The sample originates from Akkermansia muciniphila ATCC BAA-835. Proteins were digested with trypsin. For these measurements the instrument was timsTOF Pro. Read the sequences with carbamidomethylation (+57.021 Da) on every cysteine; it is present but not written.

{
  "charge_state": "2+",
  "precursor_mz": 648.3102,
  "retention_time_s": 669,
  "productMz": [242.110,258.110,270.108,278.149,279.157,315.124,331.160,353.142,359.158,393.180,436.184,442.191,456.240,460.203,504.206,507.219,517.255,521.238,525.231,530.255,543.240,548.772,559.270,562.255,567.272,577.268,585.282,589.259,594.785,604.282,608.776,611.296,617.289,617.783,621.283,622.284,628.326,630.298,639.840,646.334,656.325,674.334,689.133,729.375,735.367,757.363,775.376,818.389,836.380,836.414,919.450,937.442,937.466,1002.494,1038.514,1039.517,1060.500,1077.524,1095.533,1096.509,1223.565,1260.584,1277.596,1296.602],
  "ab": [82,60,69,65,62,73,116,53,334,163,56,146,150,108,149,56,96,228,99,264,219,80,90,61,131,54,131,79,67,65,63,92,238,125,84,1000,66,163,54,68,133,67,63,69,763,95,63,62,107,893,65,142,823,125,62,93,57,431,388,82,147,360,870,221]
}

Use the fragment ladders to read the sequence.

The precursor ion at m/z 648.3102 carries charge 2+, so its neutral mass is 1294.606 Da.

y series (read from the C-terminus; start 19.018, water plus a proton):
y2 278.149: +259.131 = a gap consistent with K + M
y3 393.180: +115.031 = D
y4 521.238: +128.058 = Q
y5 622.284: +101.046 = T
y6 735.367: +113.083 = L/I
y7 836.414: +101.047 = T
y8 937.466: +101.052 = T
y9 1038.514: +101.048 = T
y10 1095.533: +57.019 = G
Interval from the last y ion to the full peptide (MH+): 200.08 = a gap consistent with A + E

b fragments, read from the N-terminus, starting with one proton (1.007):
b ion 258.110: +257.103 = a gap consistent with A + W, or C(+57.02) + P, or E + Q
b ion 359.158: +101.048 = T
b ion 460.203: +101.045 = T
b ion 674.334: +214.131 = a gap consistent with L/I + T
b ion 775.376: +101.042 = T

Putting the steps together: {200.08}GTTTLTQD{259.131}. This is not a full sequence. L = Leu or Ile.

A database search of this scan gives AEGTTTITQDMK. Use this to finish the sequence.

- AE: calculated 200.080, observed 200.08
- MK: calculated 259.135, observed 259.131
Its calculated mass is 1294.607 Da, and the precursor gives 1294.606.

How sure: near certain
Fragment matches:
m/z 278.15: y2 +MK
m/z 393.18: y3 +D
m/z 521.24: y4 +Q
m/z 622.28: y5 +T
m/z 735.37: y6 +I
m/z 836.41: y7 +T
m/z 937.47: y8 +T
m/z 1038.51: y9 +T
m/z 1095.53: y10 +G
m/z 258.11: b3 +AEG
m/z 359.16: b4 +T
m/z 460.20: b5 +T
m/z 674.33: b7 +TI
m/z 775.38: b8 +T
m/z 504.21: y4-NH3
m/z 604.28: y5-H2O
m/z 919.45: y8-H2O
m/z 1077.52: y10-H2O
m/z 442.19: b5-H2O
m/z 543.24: b6-H2O
m/z 656.33: b7-H2O
m/z 757.36: b8-H2O
m/z 331.16: a4